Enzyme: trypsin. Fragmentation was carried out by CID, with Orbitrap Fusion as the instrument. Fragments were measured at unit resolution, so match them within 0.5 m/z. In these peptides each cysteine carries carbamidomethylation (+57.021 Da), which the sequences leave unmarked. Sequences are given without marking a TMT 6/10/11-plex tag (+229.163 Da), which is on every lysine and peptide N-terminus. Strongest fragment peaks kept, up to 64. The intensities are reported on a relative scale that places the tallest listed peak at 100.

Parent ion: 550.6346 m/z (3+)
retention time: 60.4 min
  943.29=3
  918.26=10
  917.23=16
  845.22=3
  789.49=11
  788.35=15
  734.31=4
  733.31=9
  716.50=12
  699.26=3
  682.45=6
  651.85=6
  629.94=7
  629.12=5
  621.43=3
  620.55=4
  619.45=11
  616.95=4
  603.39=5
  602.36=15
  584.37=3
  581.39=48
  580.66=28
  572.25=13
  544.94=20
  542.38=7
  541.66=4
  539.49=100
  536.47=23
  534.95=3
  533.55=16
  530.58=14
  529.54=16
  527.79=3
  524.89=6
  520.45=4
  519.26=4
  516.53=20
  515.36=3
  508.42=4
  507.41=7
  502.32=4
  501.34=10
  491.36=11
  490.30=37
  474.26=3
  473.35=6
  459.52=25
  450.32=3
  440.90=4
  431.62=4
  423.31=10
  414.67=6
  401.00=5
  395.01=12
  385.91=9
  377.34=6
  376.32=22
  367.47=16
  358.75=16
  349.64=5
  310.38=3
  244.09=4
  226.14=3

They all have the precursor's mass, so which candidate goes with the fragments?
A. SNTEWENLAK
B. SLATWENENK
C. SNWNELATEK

Option B: SLATWENENK. Compare the matched b and y ions: 2 for A, 12 for B and 3 for C.

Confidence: 99%
Peaks accounted for: y4++ 367.47, y1+ 376.32, y1+ isotope 377.34, b5-H2O++ 385.91, b5++ 395.01, b6++ 459.52, y2+ 490.30, y2+ isotope 491.36, b3+ 501.34, b3+ isotope 502.32, y6++ 524.89, p-H2O+++ 544.94, b8++ 580.66, b4-H2O+ 584.37, b4+ or y3-NH3+ 602.36, y3+ 619.45, y3+ isotope 620.55, y4+ 733.31, y4+ isotope 734.31, b5+ 788.35